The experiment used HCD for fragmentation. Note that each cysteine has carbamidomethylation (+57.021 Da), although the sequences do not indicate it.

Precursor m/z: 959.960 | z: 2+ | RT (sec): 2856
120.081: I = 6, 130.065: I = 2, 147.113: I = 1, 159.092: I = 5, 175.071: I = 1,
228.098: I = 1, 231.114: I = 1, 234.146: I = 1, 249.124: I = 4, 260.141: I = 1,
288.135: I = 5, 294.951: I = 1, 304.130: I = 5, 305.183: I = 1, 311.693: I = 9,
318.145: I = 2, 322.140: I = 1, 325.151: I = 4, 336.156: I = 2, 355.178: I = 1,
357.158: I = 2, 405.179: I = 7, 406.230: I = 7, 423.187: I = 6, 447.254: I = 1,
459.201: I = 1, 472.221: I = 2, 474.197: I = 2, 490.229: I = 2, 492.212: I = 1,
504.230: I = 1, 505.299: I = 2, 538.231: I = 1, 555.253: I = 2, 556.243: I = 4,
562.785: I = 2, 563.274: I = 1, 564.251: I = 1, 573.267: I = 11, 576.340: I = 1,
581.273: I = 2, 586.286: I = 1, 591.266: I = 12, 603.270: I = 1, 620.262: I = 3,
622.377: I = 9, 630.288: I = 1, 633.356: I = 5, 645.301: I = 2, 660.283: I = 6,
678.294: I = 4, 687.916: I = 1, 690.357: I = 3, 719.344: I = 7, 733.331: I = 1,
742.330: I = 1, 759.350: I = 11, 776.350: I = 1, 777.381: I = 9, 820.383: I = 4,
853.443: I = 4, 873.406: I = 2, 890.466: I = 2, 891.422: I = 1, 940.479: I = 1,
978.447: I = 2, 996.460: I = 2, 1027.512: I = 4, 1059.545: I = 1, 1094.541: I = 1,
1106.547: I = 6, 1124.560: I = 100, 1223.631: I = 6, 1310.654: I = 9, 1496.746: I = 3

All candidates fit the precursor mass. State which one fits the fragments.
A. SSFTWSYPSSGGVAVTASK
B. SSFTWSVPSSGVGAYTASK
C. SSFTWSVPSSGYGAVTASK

Candidate C, SSFTWSVPSSGYGAVTASK. In terms of matched b and y ions, the counts are 12 for A, 15 for B and 18 for C.

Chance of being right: 90%
Annotation: immonium F 120.081, y1 147.113, immonium W 159.092, b2 175.071, int(FT-H2O) 231.114, y2 234.146, int(FT) 249.124, int(TW-CO) 260.141, int(TW) 288.135, b3-H2O 304.130, y3 305.183, int(SFT-H2O) 318.145, b3 322.140, int(SFT) 336.156, b4-H2O 405.179, y4 406.230, b4 423.187, int(PSSGY) 492.212, y5 505.299, y12(2+) 562.785, y6 576.340, b5-H2O 591.266, y7 633.356, b6-H2O 678.294, y9 853.443, y10 940.479, y11 1027.512, y12-H2O 1106.547, y12 1124.560, y13 1223.631, y14 1310.654, y15 1496.746